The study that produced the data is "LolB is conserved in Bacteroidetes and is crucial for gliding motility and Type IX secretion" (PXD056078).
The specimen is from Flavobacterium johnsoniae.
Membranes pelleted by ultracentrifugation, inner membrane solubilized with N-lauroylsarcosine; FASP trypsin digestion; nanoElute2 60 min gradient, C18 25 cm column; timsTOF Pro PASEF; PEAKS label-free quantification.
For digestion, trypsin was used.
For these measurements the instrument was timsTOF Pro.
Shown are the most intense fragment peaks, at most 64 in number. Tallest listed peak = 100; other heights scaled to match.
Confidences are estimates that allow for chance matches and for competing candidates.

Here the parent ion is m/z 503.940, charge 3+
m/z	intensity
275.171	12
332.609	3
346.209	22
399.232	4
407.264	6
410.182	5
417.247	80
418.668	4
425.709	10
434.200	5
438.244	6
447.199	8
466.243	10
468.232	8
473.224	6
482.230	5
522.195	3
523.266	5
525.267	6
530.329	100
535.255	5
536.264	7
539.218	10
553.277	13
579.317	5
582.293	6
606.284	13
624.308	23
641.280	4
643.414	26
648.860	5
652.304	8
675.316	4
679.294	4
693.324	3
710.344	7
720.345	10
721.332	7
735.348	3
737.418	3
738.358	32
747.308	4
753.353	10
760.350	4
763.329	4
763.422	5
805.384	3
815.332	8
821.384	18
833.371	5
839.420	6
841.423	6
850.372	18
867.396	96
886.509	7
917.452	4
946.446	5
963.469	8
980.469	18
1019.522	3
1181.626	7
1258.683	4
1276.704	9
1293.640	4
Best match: NTLHSANELLAAAGK (prob. 0.99)
Modifications: none | Formula: C64H108N20O22 | Calculated monoisotopic mass: 1508.7947 Da | Cleavages seen: 10 of 14 | Protein match: Glutamate synthase domain-containing protein 2 (SAMN05444388_105155, A0A1M5NX10) | Residues: 454-468 | Precursor neutral mass: 1508.798 Da
Labelled peaks: 275.171 (y3), 346.209 (y4), 417.247 (y5), 530.329 (y6), 643.414 (y7), 886.509 (y9), 1181.626 (y12), 466.243 (b4), 553.277 (b5), 624.308 (b6), 738.358 (b7), 867.396 (b8), 434.200 (b8^2), 980.469 (b9), 1276.704 (y13-H2O), 535.255 (b5-H2O), 720.345 (b7-H2O), 721.332 (b7-NH3), 850.372 (b8-NH3), 963.469 (b9-NH3), 482.230 (b9-NH3^2), 438.244 (a4)